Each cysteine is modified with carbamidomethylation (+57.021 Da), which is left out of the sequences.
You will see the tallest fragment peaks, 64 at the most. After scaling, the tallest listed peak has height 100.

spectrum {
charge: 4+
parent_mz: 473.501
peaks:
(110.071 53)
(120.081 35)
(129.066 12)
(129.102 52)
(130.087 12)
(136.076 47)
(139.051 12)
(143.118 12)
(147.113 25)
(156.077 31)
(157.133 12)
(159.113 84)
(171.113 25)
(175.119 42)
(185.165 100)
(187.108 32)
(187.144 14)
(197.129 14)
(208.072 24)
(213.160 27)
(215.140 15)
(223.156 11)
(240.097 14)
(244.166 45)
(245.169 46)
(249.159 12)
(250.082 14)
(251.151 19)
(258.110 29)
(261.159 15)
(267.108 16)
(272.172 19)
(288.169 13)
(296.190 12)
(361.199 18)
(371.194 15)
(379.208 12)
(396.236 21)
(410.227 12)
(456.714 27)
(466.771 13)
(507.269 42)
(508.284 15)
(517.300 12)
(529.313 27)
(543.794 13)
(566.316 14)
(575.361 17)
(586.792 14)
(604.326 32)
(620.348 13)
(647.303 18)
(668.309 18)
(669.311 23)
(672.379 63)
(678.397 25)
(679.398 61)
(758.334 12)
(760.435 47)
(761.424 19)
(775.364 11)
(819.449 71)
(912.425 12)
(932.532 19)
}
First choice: HIQQIVLFHQAGEEGGK
Est. probability: 99%
Modified residues: none | Theoretical neutral mass: 1889.9748 Da | Bonds covered: 10 of 16 | Source protein: Coiled-coil domain-containing protein 80 (CCDC80, Q76M96) | Species: Homo sapiens | Measured neutral mass: 1889.975 Da | Order taken from the database: H1-I2, L7-F8, A11-E14
Fragment annotation: 110.071 Imm-H; 129.102 y1-H2O; 507.269 b4; 120.081 Imm-F; 187.108 y2-NH3; 258.110 AGE internal; 456.714 y9^2; 147.113 y1; 251.151 b2; 361.199 b3-H2O; 647.303 y7; 261.159 y3; 240.097 AGE-H2O internal; 586.792 y11^2; 620.348 b5; 379.208 b3; 130.087 y1-NH3; 912.425 y9; 758.334 y8-NH3; 223.156 a2; 775.364 y8

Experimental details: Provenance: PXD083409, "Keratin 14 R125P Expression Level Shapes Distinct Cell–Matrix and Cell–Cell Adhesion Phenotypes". The sample is from Homo sapiens. The study asks how the expression level of the dominant keratin 14 R125P mutation, which causes epidermolysis bullosa simplex, reshapes the adhesome and matrisome. Integrin adhesion complexes were isolated from isogenic human keratinocyte lines expressing defined ratios of wild-type and mutant K14 and quantified by label-free spectral-count proteomics. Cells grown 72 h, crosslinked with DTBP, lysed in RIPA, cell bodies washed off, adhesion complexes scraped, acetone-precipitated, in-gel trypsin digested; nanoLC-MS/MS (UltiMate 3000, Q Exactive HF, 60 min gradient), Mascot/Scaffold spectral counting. The sample: material: integrin adhesion complexes from keratinocytes; time: 72 h culture; extract: DTBP-crosslinked integrin adhesion complex isolation, in-gel trypsin digestion. Protease for the digest: trypsin. Analysis was carried out on Q Exactive HF.